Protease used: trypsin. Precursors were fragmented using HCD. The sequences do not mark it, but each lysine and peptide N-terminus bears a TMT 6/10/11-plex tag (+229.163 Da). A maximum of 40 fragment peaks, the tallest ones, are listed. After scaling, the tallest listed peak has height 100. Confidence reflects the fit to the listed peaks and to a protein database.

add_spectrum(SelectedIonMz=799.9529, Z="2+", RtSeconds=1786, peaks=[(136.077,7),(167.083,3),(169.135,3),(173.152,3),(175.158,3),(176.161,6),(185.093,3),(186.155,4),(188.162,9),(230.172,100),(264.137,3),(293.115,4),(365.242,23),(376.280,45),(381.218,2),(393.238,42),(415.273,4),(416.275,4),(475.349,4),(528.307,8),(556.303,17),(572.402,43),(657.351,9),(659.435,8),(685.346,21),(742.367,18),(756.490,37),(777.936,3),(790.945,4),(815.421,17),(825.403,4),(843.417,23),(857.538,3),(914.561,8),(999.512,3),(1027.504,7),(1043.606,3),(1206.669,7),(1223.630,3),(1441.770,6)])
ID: YYEGTPSPVK 99%
Elemental formula: C69[13C]8H117N13[15N]2O21 | Precursor error: +9.7 ppm | Matched intensity: 91% | Backbone bonds with an ion: 9 of 9 | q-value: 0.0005 | Measured neutral mass: 1597.891 Da | Stretches of unproven order: none
Ions assigned: 136.08 -> Y immonium | 167.08 -> internal-PS-H2O | 185.09 -> internal-PS | 230.17 -> intact tag | 293.12 -> internal-YE | 365.24 -> a1+ | 376.28 -> y1+ | 381.22 -> internal-PSPV | 393.24 -> b1+ | 475.35 -> y2+ | 528.31 -> a2+ | 556.30 -> b2+ | 572.40 -> y3+ | 657.35 -> a3+ | 659.44 -> y4+ | 685.35 -> b3+ | 742.37 -> b4+ | 756.49 -> y5+ | 790.95 -> prec-H2O++ | 815.42 -> a5+ | 825.40 -> b5-H2O+ | 843.42 -> b5+ | 857.54 -> y6+ | 914.56 -> y7+ | 999.51 -> a7+ | 1027.50 -> b7+ | 1043.61 -> y8+ | 1206.67 -> y9+ | 1223.63 -> b9+